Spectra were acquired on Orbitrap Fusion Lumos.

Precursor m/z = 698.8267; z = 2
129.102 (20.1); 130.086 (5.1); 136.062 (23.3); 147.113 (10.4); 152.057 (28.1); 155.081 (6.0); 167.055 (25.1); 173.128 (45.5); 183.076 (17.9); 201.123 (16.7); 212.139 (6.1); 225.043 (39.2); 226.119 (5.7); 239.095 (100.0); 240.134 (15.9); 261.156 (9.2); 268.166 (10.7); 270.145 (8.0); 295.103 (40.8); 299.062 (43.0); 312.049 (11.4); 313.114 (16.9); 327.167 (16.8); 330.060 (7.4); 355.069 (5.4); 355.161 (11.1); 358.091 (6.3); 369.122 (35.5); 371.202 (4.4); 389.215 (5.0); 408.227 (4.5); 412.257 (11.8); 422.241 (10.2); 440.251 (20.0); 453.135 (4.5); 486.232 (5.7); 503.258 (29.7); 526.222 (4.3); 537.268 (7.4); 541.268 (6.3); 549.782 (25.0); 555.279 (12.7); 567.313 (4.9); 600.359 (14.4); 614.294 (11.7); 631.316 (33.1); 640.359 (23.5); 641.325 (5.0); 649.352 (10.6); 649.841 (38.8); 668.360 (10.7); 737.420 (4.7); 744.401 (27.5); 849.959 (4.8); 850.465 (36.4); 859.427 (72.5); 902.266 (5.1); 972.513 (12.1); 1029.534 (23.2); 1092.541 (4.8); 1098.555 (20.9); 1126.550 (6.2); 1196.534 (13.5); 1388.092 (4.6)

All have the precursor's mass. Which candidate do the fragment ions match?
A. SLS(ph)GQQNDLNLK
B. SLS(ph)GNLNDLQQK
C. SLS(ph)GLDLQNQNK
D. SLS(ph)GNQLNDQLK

Select C (SLS(ph)GLDLQNQNK). b and y ions matched in the spectrum: 5 for A, 6 for B, 11 for C and 5 for D.

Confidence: very strong, 99%
Labelled peaks:
y7 859.427
a2 173.128
parent-H3PO4 2+ 649.841
y5 631.316
y4 503.258
y6 744.401
y10-H3PO4 2+ 549.782
y9 1029.534
y10-H3PO4 1098.555
y1-H2O 129.102
b5-H3PO4 440.251
b4-H3PO4 327.167
b2 201.123
y10 1196.534
b6-H3PO4 555.279
y8 972.513
y5-NH3 614.294
b7-H3PO4 668.360
y1 147.113
y2 261.156
b3-H3PO4 270.145
y4-NH3 486.232
y1-NH3 130.086
y3 389.215
int. S(ph)GLD 453.135
y3-H2O 371.202